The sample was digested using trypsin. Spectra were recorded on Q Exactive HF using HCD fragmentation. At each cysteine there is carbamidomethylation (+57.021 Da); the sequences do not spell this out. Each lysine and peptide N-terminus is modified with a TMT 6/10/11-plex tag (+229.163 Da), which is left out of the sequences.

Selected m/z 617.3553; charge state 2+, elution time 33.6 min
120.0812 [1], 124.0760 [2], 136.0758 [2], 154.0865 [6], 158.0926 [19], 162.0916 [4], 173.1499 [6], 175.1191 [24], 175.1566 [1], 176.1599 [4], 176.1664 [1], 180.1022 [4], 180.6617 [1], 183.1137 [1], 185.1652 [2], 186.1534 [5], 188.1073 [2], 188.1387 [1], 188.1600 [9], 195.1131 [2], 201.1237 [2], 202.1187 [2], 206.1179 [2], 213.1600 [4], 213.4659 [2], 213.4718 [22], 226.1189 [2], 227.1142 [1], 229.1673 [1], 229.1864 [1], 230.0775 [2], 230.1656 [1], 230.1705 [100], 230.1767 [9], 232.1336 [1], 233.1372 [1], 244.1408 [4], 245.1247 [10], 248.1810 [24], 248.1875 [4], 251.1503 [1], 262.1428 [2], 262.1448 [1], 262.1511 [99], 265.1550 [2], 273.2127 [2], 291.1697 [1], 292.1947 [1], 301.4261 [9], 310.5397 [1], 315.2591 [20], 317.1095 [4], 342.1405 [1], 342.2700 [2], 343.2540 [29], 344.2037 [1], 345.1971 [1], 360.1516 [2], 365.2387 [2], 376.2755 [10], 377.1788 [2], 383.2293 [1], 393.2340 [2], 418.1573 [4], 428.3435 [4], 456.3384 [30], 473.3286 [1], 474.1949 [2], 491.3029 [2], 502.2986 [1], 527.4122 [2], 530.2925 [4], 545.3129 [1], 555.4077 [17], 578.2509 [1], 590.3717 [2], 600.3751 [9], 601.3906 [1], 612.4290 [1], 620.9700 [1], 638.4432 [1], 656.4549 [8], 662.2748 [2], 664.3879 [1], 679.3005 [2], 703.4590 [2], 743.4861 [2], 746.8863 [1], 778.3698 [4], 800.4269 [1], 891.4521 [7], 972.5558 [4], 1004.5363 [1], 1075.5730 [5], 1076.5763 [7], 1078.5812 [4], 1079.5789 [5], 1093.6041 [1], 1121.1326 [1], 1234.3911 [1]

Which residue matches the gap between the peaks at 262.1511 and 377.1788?
The gap is 115.0277, which matches aspartate (D), residue mass 115.0269.

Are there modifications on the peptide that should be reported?
No, there is none to report.

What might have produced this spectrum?
ILVTSNDSR (firm, 99%)

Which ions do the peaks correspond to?
175.1191,y1
262.1511,y2
377.1788,y3
578.2509,y5
679.3005,y6
778.3698,y7
891.4521,y8
343.2540,b1
456.3384,b2
555.4077,b3
656.4549,b4
743.4861,b5
972.5558,b7
158.0926,y1-NH3
244.1408,y2-H2O
245.1247,y2-NH3
360.1516,y3-NH3
474.1949,y4-NH3
662.2748,y6-NH3
638.4432,b4-H2O
315.2591,a1
428.3435,a2
527.4122,a3
183.1137,internal-VT-H2O
185.1652,internal-LV-CO
201.1237,internal-VT
213.1600,internal-LV
230.0775,internal-ND
317.1095,internal-SND
418.1573,internal-TSND
230.1705,whole tag